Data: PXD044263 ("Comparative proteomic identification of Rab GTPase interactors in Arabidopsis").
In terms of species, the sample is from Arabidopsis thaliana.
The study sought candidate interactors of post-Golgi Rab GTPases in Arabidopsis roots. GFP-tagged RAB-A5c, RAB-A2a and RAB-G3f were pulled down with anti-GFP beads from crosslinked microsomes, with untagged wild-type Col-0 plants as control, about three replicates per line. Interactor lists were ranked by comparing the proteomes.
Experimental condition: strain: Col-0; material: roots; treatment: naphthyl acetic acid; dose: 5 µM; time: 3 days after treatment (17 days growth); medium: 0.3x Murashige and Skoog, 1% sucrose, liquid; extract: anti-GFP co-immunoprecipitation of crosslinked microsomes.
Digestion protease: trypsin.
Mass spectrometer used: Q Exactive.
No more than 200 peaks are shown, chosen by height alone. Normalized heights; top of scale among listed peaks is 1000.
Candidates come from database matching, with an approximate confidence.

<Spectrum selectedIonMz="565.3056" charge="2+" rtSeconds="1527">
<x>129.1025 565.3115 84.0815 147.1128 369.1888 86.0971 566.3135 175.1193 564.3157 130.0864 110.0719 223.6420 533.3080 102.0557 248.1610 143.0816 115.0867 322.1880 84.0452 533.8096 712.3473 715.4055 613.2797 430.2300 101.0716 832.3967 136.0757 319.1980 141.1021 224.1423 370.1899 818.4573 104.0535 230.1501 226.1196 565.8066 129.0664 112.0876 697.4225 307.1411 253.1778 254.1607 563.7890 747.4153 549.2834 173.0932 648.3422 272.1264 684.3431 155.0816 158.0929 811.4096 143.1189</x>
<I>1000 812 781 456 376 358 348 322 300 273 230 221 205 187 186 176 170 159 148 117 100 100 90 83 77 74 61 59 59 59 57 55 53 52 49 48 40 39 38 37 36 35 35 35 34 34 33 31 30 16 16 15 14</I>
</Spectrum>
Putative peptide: RPDPM(ox)VVATK
Probability: 99%
Modifications: oxidation on M5 | Calculated monoisotopic mass: 1128.5961 Da | Error: +0.5 ppm | Share of listed intensity explained: 48% | Measured neutral mass: 1128.597 Da | Residues the ladder does not order: R1-P2, P4-M5
Annotation:
imm(K-NH3)	84.08
imm(M)	104.05
imm(R-NH3)	112.09
y1-H2O	129.10
y1-NH3	130.09
y1	147.11
y2-H2O	230.15
y2	248.16
b2	254.16
b5^2	307.14
y3	319.20
b3	369.19
b3+i	370.19
precursor-CH4SO^2	533.31
precursor-CH4SO^2+i	533.81
b5	613.28
y7-CH4SO	697.42
b6	712.35
b7-CH4SO	747.42
b7	811.41
b8-CH4SO	818.46